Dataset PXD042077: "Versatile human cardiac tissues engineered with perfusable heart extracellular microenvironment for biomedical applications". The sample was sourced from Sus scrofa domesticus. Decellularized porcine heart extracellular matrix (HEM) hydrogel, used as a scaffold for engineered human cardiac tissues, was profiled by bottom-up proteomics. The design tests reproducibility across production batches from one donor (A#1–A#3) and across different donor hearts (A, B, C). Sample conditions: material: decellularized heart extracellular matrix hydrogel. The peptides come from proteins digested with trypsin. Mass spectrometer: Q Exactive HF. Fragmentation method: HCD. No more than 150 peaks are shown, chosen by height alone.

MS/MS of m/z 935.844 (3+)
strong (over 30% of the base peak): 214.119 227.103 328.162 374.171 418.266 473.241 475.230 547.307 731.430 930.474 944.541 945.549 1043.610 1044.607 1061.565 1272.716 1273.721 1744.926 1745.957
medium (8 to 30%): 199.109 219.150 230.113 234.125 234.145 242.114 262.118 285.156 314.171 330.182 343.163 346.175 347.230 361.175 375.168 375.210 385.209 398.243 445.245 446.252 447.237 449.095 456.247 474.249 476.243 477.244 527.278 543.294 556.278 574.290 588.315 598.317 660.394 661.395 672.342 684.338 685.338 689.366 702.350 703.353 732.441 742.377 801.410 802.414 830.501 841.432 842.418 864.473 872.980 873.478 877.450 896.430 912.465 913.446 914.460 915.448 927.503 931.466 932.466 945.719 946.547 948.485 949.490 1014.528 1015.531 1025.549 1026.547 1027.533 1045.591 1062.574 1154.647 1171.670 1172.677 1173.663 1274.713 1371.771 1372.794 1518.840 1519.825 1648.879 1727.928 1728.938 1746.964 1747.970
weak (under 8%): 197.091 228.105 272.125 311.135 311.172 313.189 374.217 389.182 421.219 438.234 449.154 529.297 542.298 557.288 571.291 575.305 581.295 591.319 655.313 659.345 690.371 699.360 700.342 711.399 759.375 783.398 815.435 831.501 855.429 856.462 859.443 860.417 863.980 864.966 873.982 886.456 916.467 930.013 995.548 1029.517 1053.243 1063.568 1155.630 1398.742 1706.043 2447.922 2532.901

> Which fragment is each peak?
197.091 = b2-NH3+; 199.109 = PE-CO internal; 214.119 = b2+; 227.103 = PE internal; 228.105 = PE internal M+1; 230.113 = TQ internal; 234.125 = NF-CO internal; 234.145 = y2+; 262.118 = NF internal; 285.156 = NVA internal; 311.135 = b3-NH3+; 313.189 = VNV internal; 314.171 = ALE internal; 328.162 = b3+; 347.230 = y3+; 374.171 = PEF internal; 385.209 = ALEA internal; 398.243 = NVAL internal; 418.266 = y4+; 447.237 = a4+; 473.241 = PEFV internal; 474.249 = PEFV internal M+1; 475.230 = b4+; 529.297 = y5-H2O+; 547.307 = y5+; 571.291 = b5-NH3+; 574.290 = PEFVT internal; 588.315 = b5+; 660.394 = y6+; 661.395 = y6+ M+1; 672.342 = b6-NH3+; 689.366 = b6+; 690.371 = b6+ M+1; 702.350 = PEFVTQ internal; 703.353 = PEFVTQ internal M+1; 731.430 = y7+; 759.375 = b7-NH3+; 830.501 = y8+; 831.501 = y8+ M+1; 860.417 = b8-NH3+; 863.980 = y16-H2O++; 864.473 = y16-NH3++; 872.980 = y16++; 873.478 = y16++ M+1; 873.982 = y16++ M+2; 877.450 = b8+; 930.474 = b9-H2O+; 944.541 = y9+; 945.549 = y9+ M+1; 946.547 = y9+ M+2; 948.485 = b9+; 949.490 = b9+ M+1; 1043.610 = y10+; 1044.607 = y10+ M+1; 1061.565 = b10+; 1062.574 = b10+ M+1; 1063.568 = b10+ M+2; 1154.647 = y11-NH3+; 1171.670 = y11+; 1172.677 = y11+ M+1; 1272.716 = y12+; 1273.721 = y12+ M+1; 1371.771 = y13+; 1518.840 = y14+; 1727.928 = y16-NH3+; 1728.938 = y16-NH3+ M+1

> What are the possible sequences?
NVNFLTSTAIPEFVTQVNVALEALSK
Probability correct: 99%

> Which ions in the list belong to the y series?
y2, y3, y4, y5, y6, y7, y8, y9, y10, y11, y12, y13, y14 and y16.

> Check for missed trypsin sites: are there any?
No, none.

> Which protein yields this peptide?
Catenin alpha-3 isoform X2 (A0A480P2K9), residues 581 to 606 (shared; other genes: 7).